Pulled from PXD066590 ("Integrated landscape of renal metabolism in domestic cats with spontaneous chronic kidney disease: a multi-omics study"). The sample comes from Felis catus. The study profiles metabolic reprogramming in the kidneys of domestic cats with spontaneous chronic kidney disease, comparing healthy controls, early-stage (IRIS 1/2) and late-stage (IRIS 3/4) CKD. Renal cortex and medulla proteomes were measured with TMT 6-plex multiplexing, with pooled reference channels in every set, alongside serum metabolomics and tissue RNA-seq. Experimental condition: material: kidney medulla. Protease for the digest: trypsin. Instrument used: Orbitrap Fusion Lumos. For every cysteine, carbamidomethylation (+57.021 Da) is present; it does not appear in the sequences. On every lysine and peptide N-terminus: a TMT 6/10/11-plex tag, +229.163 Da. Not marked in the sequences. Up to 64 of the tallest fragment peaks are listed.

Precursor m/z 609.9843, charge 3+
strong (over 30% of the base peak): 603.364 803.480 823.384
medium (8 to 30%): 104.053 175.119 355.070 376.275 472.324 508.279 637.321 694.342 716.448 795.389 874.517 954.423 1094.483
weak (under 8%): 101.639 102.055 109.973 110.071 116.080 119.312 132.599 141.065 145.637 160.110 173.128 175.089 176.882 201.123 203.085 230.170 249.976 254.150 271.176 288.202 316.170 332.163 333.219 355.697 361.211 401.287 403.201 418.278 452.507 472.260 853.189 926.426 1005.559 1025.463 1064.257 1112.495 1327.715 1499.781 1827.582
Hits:
1. MFEGEMASLMAILR	0.99
Mods: only the fixed ones; Calculated monoisotopic mass: 1826.9296 Da; Precursor error: +0.8 ppm; Matched intensity: 85%; Cleavages seen: 13 of 13; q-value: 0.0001; Measured neutral mass: 1826.931 Da
Fragment matches:
ion	m/z
imm E	102.06
imm M	104.05
internal SL-CO	173.13
internal MA-CO	175.09
y1	175.12
internal SL	201.12
internal MA	203.09
cleaved tag	230.17
y2-NH3	271.18
y2	288.20
internal LMA	316.17
internal SLM	332.16
a1	333.22
b1	361.21
y3	401.29
internal MASL	403.20
y4	472.32
b2	508.28
y5	603.36
b3	637.32
b4	694.34
y6	716.45
a5	795.39
y7	803.48
b5	823.38
y8	874.52
a6	926.43
b6	954.42
y9	1005.56
b7	1025.46
b8-H2O	1094.48
b8	1112.50